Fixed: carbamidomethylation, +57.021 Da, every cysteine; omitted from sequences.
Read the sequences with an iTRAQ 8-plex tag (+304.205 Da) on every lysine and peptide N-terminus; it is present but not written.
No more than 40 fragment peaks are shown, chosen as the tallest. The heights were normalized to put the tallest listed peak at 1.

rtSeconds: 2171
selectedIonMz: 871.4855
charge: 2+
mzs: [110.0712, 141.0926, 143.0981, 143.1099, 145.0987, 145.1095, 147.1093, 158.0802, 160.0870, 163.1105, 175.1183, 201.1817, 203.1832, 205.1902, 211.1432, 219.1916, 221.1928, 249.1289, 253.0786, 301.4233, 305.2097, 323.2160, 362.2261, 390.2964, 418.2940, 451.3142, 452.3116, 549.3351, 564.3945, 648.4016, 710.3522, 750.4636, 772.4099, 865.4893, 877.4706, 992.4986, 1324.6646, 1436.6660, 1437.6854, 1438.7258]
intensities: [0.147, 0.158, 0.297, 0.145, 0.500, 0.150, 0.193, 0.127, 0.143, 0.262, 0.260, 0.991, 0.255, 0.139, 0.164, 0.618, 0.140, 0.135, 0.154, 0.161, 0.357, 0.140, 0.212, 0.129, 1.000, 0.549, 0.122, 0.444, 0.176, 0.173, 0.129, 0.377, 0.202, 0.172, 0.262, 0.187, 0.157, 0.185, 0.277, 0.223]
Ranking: {"IMVNDN[+0.9840]GELK": "99%"}
Error: +1.3 ppm
Intensity explained: 38%
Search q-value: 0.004
From protein: Dystroglycan 1 (C7M84_010936, A0A3R7M210)
Protein positions: 802-811
Taxon: Penaeus vannamei
Explained peaks: 305.2097 = cleaved tag, 390.2964 = a1, 418.2940 = b1, 451.3142 = y1, 549.3351 = b2, 564.3945 = y2, 648.4016 = b3, 750.4636 = y4, 865.4893 = y5, 877.4706 = b5, 992.4986 = b6, 1324.6646 = y9

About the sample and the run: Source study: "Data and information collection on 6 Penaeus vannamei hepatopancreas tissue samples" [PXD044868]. The sample was sourced from Penaeus vannamei. Recorded for this sample: material: hepatopancreas; treatment: white spot syndrome virus infection; time: 12 h post infection. The enzyme used for digestion was trypsin. Which instrument? Q Exactive HF.